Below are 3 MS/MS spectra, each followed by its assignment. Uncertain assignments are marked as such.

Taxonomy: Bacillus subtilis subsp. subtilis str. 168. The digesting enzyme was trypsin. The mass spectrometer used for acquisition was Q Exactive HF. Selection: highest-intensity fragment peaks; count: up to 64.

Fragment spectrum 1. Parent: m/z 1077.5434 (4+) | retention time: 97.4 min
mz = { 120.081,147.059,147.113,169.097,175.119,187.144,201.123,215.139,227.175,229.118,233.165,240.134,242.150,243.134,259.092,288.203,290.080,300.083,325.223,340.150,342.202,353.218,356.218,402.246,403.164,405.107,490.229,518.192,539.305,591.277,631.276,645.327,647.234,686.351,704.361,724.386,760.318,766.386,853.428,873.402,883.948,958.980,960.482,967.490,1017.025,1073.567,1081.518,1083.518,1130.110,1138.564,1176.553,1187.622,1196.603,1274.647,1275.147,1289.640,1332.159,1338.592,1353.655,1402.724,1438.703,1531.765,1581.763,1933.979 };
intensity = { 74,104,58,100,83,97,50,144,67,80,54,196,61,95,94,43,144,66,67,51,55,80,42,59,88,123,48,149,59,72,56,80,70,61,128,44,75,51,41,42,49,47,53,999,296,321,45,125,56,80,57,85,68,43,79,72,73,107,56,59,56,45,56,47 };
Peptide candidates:
- LFNDTITNQELLELDC[+71.0371]DILVPAAIE[+14.0157]NQITEENAHNIR (40%)
Ions assigned:
imm F 120.08
internal PA 169.10
y1 175.12
internal TI-CO 187.14
internal LD-CO 201.12
internal TI 215.14
internal LL 227.18
internal LD 229.12
a2 233.17
internal PAA 240.13
internal QI 242.15
internal EL 243.13
internal EE 259.09
y2 288.20
internal DC[+71.0371] 290.08
internal DIL 342.20
internal PAAI 353.22
internal ELL 356.22
y3 402.25
internal LDC[+71.0371] 403.16
internal DC[+71.0371]D 405.11
b4 490.23
internal LDC[+71.0371]D 518.19
y4 539.31
b5 591.28
y17³⁺ 645.33
b6-H2O 686.35
b6 704.36
y6 724.39
y7 853.43
y17-NH3²⁺ 958.98
y17²⁺ 967.49
y18²⁺ 1017.03
y19²⁺ 1073.57
y9 1083.52
y20²⁺ 1130.11
b10 1176.55
y21²⁺ 1187.62
y10 1196.60
y22²⁺ 1274.65
y22²⁺ isotope 1275.15
b11 1289.64
y23²⁺ 1332.16
b12 1402.72
y12 1438.70
b13 1531.77
y13 1581.76
y17 1933.98

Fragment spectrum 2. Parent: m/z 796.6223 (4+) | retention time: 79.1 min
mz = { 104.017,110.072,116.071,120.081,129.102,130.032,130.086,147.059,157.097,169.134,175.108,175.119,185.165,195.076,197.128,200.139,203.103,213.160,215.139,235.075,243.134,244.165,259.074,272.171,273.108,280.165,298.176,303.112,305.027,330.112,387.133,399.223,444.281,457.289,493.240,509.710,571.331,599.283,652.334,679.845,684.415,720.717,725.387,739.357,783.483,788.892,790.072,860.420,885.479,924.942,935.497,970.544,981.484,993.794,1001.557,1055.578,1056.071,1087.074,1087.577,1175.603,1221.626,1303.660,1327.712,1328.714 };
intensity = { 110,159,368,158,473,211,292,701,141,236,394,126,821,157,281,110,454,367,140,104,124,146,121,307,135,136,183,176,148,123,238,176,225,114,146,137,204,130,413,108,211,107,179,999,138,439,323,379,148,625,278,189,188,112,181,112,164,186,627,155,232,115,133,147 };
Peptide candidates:
- TTPVTWDM[+15.9949]NC[+71.0371]LEEVC[+71.0371]GAC[+71.0371]SMVINGKPR (85%)
Species: Bacillus subtilis
Ions assigned:
a2 175.11
y1 175.12
b2 203.10
y2 272.17
internal TPV-H2O 280.17
internal TPV 298.18
internal C[+71.0371]GA 303.11
b4 399.22
y4 457.29
y13³⁺ 493.24
y5 571.33
internal PVTWD 599.28
y12²⁺ 652.33
y6 684.42
y13²⁺ 739.36
y7 783.48
y14²⁺ 788.89
y9 1001.56
y10 1175.60
y12 1303.66

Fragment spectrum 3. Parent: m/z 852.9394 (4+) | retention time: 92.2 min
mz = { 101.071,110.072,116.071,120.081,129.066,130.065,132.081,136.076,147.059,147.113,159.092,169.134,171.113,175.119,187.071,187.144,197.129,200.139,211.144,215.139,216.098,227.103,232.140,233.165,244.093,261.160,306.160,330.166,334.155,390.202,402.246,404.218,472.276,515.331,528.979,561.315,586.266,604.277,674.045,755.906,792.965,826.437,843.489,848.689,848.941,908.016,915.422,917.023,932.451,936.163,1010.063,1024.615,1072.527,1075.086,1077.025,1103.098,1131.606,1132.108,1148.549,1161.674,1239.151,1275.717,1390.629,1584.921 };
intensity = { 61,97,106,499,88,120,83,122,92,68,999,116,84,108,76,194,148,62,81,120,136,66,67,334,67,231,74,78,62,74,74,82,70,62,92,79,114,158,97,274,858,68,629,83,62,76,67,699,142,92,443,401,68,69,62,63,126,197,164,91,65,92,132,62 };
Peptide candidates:
- GASC[+71.0371]TITNIGSAGGQ[+0.9840]WFTPVINHPEVAILGIGR (85%)
Species: Bacillus subtilis
Ions assigned:
a2 101.07
imm H 110.07
imm F 120.08
b2 129.07
imm W 159.09
internal PV-CO 169.13
internal IG 171.11
y1 175.12
internal GQ[+0.9840] 187.07
internal TI-CO 187.14
internal PV 197.13
internal TI 215.14
b3 216.10
internal PE 227.10
y2 232.14
internal GGQ[+0.9840] 244.09
internal WF-CO 306.16
internal WF 334.16
y4 402.25
y5 515.33
y15³⁺ 528.98
internal PVINH 561.32
b6-H2O 586.27
b6 604.28
y15²⁺ 792.97
y24³⁺ 826.44
y16²⁺ 843.49
precursor-NH3⁴⁺ 848.69
precursor-NH3⁴⁺ isotope 848.94
y17-H2O²⁺ 908.02
b9-NH3 915.42
y17²⁺ 917.02
b9 932.45
y18²⁺ 1010.06
y10 1024.62
y20²⁺ 1103.10
y21²⁺ 1131.61
y21²⁺ isotope 1132.11
y11 1161.67
y24²⁺ 1239.15
y12 1275.72
b15 1390.63
y15 1584.92